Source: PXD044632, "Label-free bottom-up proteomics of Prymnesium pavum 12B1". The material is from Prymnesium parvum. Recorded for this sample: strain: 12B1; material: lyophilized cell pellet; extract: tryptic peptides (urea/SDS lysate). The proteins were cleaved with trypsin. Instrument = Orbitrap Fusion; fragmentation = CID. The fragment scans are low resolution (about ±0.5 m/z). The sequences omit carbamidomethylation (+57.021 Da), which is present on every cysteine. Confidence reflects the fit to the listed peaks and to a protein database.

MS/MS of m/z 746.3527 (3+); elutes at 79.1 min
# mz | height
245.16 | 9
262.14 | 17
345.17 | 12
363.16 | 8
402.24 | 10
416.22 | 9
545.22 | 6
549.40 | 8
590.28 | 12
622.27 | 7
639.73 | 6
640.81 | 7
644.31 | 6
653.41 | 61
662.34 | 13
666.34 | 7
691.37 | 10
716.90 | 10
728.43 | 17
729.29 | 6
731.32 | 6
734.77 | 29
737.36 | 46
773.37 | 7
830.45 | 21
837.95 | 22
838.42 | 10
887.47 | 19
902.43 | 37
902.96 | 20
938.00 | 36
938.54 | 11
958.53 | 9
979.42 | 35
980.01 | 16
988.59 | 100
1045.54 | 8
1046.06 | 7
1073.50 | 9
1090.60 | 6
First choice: FNTAEELTGIAVNDGDEGEKK 99%
PTMs: none; Theoretical neutral mass: 2236.0495 Da; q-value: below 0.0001; Protein match: PSP proline-rich domain-containing protein (AB1Y20_021973, A0AB34JI11); Organism: Prymnesium parvum
Labelled peaks: y5 590.28, y10 1090.60, y13++ +GIA 666.34, y14++ +T 716.90, y15++ +L 773.37, y16++ +E 837.95, y17++ +E 902.43, y18++ +A 938.00, y19++ +T 988.59, y20++ +N 1045.54, b2 +FN 262.14, b3 +T 363.16, y10-NH3 1073.50, b2-NH3 245.16, b3-H2O 345.17, b4-H2O 416.22, b5-H2O 545.22